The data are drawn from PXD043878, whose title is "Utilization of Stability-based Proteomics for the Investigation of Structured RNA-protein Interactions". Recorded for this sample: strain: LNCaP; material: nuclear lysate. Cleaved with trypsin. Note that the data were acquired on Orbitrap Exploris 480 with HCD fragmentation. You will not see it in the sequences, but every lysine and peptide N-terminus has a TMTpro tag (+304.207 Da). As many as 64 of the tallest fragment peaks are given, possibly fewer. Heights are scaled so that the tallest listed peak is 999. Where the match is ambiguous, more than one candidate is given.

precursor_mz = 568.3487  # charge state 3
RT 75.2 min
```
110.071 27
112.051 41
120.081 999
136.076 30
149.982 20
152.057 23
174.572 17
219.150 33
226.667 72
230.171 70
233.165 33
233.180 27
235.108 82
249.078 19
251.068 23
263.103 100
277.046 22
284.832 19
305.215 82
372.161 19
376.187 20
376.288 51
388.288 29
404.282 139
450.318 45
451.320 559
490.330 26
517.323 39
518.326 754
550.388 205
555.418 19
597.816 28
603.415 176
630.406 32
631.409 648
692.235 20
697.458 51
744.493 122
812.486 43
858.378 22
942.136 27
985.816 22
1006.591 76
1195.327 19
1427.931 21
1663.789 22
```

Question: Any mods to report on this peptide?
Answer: None.

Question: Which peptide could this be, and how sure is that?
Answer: VNILFDFVK - 0.99

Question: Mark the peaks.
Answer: 451.320 -> y1, 550.388 -> y2, 697.458 -> y3, 812.486 -> y4, 404.282 -> b1, 518.326 -> b2, 631.409 -> b3, 744.493 -> b4, 1006.591 -> b6, 376.288 -> a1, 490.330 -> a2, 603.415 -> a3, 235.108 -> internal-FD-28, 263.103 -> internal-FD, 376.187 -> internal-LFD, 120.081 -> F immonium, 305.215 -> intact tag